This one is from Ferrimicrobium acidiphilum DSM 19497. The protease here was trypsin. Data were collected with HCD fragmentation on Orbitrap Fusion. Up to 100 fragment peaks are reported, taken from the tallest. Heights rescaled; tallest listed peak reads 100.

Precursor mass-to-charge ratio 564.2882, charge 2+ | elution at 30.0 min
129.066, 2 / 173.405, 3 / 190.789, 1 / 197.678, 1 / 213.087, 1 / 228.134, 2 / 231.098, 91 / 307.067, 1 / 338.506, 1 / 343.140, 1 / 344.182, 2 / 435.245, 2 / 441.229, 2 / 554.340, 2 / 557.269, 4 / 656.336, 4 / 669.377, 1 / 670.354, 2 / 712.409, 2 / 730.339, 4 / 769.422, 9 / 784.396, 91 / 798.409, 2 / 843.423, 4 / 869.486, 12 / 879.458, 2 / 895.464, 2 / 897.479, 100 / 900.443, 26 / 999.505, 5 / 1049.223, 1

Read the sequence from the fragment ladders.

The precursor ion (m/z 564.2882, charge 2+) has a neutral mass of 1126.562 Da.

y ladder (C-terminus first), start = water + proton (19.018):
y2 231.098: +212.080 = a gap (could be D + P, in either order)
y3 344.182: +113.084 = L/I
y? 730.339: +386.157 = an unread stretch
y? 843.423: +113.084 = L/I
y? 900.443: +57.020 = G
y? 999.505: +99.062 = V
From the last y ion to the intact peptide (MH+): 128.06 = a gap (could be Q, or A + G, in either order)

b-ion series, N-terminus onward, starting at 1.007 (a proton):
b? 129.066: +128.059 = a gap (could be Q, or A + G, in either order)
b? 228.134: +99.068 = V
b? 554.340: +326.206 = an unread stretch
b? 784.396: +230.056 = perhaps D + D
b? 897.479: +113.083 = L/I
Remaining mass between the last b ion and MH+ - H2O: 212.08 = a gap (could be D + P, in either order)

The complement of y 730.339 lies 156.10 from b 554.340: R

Together the steps give (128.059 Da)VGLR(230.056 Da)L(212.080 Da), with each open stretch written as its mass. Mass does not tell L from I, so L stands for either.

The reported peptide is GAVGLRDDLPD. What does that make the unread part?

GA accounts for the 128.059 gap (calc. 128.059).
DD accounts for the 230.056 gap (calc. 230.054).
PD accounts for the 212.080 gap (calc. 212.080).
The peptide's calculated mass is 1126.562 Da.

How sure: 0.99
Peak labels:
* 897.48 = b9
* 231.10 = y2
* 784.40 = b8
* 900.44 = y8
* 869.49 = a9
* 999.51 = y9
* 843.42 = y7
* 730.34 = y6
* 129.07 = b2
* 228.13 = b3
* 344.18 = y3
* 554.34 = b6
* 213.09 = y2-H2O